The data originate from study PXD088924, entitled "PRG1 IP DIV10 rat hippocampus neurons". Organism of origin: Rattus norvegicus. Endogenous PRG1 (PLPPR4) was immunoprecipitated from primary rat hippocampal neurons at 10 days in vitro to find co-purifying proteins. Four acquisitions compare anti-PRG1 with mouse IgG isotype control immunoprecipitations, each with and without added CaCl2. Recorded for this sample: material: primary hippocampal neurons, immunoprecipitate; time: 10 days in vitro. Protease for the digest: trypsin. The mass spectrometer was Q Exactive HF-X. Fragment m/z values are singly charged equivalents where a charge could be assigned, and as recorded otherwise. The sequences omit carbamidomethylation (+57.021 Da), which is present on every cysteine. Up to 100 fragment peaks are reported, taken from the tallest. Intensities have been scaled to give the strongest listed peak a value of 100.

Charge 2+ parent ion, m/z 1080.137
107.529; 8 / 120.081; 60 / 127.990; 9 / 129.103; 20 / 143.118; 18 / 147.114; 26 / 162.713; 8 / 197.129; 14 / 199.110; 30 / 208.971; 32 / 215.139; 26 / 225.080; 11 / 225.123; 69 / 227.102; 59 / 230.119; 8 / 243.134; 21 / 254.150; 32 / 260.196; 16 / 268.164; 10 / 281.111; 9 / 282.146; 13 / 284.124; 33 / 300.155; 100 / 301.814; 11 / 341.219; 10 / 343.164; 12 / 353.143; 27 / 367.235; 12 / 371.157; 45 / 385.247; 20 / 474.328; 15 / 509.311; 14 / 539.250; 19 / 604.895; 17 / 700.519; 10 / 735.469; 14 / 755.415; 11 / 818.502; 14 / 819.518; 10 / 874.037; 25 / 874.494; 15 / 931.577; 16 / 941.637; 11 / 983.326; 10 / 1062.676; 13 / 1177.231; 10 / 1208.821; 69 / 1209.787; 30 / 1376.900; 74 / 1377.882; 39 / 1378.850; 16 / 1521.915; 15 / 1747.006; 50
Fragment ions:
y1-H2O+: 129.103
y1+: 147.114
int PE-CO: 199.110
a2+: 215.139
b2-H2O+: 225.123
int PE: 227.102
b2+: 243.134
y2+: 260.196
int GLP: 268.164
b3-H2O+: 282.146
int PEG: 284.124
b3+: 300.155
int PEGS: 371.157
y4+: 474.328
int PGLLQ: 509.311
int PEGSPA: 539.250
y11++: 604.895
y17++: 874.037
y8+: 941.637
y11+: 1208.821
y13+: 1376.900
y17+: 1747.006
Top candidate: ELGLPEGSPAPGLLQLLTLIK (prob. 0.90)
Molecular formula: C100H171N23O29 | Monoisotopic mass: 2158.2613 Da | Backbone bonds with an ion: 9 of 20 | Source protein: Modulator of apoptosis 1 (Moap1, Q5BJV6) | Position in protein: 312-332 | Measured neutral mass: 2158.259 Da | Stretches of unproven order: E1-L2, P5-S8, P9-A10, P11-L13, L14-L17, T18-L19